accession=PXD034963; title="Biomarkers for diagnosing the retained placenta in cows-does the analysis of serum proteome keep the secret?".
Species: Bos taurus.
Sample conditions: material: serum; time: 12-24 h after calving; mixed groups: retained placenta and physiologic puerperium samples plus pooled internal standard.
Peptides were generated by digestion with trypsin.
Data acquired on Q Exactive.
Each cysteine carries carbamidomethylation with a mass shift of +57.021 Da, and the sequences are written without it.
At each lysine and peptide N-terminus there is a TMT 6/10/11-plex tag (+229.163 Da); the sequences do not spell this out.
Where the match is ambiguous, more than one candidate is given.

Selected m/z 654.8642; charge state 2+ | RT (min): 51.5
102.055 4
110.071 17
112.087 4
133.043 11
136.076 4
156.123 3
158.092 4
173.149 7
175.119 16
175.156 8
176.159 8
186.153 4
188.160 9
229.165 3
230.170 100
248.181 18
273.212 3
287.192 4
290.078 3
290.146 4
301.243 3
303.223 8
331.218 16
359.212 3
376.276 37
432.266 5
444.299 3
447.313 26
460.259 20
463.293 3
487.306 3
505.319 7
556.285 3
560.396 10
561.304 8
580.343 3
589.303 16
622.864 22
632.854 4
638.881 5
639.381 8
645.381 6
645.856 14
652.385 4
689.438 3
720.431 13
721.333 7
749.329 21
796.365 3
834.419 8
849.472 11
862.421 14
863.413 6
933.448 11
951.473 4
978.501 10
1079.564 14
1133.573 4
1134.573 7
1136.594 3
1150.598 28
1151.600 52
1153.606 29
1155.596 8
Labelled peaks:
376.276  y1
447.313  y2
560.396  y3
720.431  y4
849.472  y5
978.501  y6
331.218  b1
460.259  b2
589.303  b3
749.329  b4
862.421  b5
933.448  b6
303.223  a1
432.266  a2
561.304  a3
834.419  a5
645.856  prec-18^2+
102.055  E immonium
133.043  C(cam) immonium
230.170  tag ion
Leading candidate: TEECIAK 0.99
Modifications: only the fixed ones; Molecular formula: C50[13C]8H99N11[15N]2O18S; Calculated mass: 1307.7161 Da; Backbone bonds with an ion: 6 of 6; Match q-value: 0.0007; Source protein: Serotransferrin (TF, Q29443); Protein positions: 396-402; Protein's organism: Bos taurus; Specificity: one end was not made by the enzyme; Residues the ladder does not order: none